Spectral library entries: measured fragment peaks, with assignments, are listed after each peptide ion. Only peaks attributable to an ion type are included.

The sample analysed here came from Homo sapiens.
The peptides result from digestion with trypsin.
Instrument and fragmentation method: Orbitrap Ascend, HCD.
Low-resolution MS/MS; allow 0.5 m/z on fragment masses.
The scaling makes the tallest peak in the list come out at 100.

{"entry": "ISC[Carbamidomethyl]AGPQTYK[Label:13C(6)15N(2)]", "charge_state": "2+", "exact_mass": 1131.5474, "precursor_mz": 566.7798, "peakList": [[136.1, 9.22, "Y immonium"], [137.1, 13.67, "y1-H2O"], [155.1, 20.79, "y1"], [173.1, 44.09, "a2"], [201.1, 18.85, "b2"], [318.1, 14.31, "y2"], [419.2, 16.98, "y3"], [466.7, 27.73, "y8++"], [489.3, 18.56, "b5"], [529.3, 19.58, "y4-H2O"], [557.6, 41.27, "precursor-H2O++"], [644.4, 46.71, "y5"], [701.4, 100.00, "y6"], [772.4, 89.95, "y7"], [773.3, 10.74, "y7 13C"], [932.5, 84.92, "y8"], [1019.5, 94.90, "y9"]]}
Estimated probability: 99%